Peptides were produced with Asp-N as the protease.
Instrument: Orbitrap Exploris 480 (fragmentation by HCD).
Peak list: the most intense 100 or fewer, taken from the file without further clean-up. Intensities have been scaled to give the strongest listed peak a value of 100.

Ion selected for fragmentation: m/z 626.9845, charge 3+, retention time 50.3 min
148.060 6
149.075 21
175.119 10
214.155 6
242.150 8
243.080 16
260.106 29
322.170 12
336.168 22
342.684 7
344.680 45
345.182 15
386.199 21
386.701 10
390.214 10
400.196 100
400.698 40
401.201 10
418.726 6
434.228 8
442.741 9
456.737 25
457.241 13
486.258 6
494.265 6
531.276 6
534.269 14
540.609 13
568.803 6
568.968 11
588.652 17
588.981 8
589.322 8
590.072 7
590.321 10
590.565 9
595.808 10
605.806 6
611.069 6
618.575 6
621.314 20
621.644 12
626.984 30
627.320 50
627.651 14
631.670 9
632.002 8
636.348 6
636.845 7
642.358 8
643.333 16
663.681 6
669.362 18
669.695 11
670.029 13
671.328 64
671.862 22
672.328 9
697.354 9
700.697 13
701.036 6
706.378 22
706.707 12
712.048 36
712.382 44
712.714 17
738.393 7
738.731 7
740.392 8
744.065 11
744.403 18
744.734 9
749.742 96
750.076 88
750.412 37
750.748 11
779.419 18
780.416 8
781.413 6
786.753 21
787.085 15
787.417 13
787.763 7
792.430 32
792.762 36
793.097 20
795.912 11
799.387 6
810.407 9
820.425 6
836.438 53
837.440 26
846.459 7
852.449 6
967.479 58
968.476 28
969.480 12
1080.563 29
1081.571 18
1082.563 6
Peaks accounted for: 148.060 y1, 336.168 b5^2, 390.214 y6^2, 400.196 b6^2, 400.698 b6^2 M+1, 401.201 b6^2 M+2, 418.726 y7^2, 456.737 b7^2, 457.241 b7^2 M+1, 486.258 y4, 534.269 b4, 595.808 y10-H2O^2, 621.314 prec-NH3^3, 621.644 prec-NH3^3 M+1, 626.984 prec^3, 627.320 prec^3 M+1, 627.651 prec^3 M+2, 642.358 y5, 643.333 a5, 671.328 b5, 672.328 b5 M+1, 697.354 b11^2, 779.419 y6, 780.416 y6 M+1, 781.413 y6 M+2, 799.387 b6, 836.438 y7, 837.440 y7 M+1, 967.479 y8, 968.476 y8 M+1, 969.480 y8 M+2, 1080.563 y9, 1081.571 y9 M+1
Best match: DRVYHQLMGHRPQLE [0.99]
Modifications: none | Formula: C81H127N27O23S | Mass error: -0.1 ppm | Bonds covered: 9 of 14 | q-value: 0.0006 | Precursor neutral mass: 1877.932 Da | Termini: one end was not made by the enzyme | Order not fixed by the main ion series: D1-Y4, P12-L14